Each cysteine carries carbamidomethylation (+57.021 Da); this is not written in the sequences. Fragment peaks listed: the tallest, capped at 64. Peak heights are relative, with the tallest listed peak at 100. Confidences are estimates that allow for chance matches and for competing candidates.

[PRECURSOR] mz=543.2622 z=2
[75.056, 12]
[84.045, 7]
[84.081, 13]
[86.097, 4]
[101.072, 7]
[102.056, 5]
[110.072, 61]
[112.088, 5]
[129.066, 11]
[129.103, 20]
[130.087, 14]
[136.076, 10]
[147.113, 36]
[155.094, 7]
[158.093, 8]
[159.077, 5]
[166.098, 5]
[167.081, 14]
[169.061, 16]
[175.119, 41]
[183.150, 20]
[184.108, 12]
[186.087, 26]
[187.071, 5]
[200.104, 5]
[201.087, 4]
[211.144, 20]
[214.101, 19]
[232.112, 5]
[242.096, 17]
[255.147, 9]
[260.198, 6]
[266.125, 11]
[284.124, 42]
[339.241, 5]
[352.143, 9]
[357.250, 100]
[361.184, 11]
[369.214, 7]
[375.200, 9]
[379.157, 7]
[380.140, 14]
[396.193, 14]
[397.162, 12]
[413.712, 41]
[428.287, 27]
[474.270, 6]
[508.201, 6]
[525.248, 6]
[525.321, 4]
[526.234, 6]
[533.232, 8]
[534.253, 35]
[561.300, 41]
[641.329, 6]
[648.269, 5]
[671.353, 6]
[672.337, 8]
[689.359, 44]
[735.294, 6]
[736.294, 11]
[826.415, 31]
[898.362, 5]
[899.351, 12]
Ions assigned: y1 = 175.119, y3 = 375.200, y4 = 474.270, y5 = 561.300, y6 = 689.359, y7 = 826.415, y7 2+ = 413.712, b3 = 397.162, y1-NH3 = 158.093, y6-H2O = 671.353, y6-NH3 = 672.337, b2-H2O = 242.096, b3-H2O = 379.157, b3-NH3 = 380.140, b4-NH3 = 508.201, a1 = 101.072, a2 = 232.112, parent-H2O 2+ = 534.253, immonium E-H2O = 84.045, immonium E = 102.056, immonium H = 110.072, immonium R-NH3 = 112.088
First choice: QMHQSVAER, 0.99
Modifications: none; Chemical formula: C43H72N16O15S; Matched intensity: 41%; Backbone bonds with an ion: 6 of 8; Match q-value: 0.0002; Residues the ladder does not order: Q1-M2, A7-E8

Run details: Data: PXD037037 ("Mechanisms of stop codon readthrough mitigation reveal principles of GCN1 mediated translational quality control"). Organisms in this study: Caenorhabditis elegans and Homo sapiens. Digested with trypsin. Spectra were recorded on Q Exactive HF using HCD fragmentation.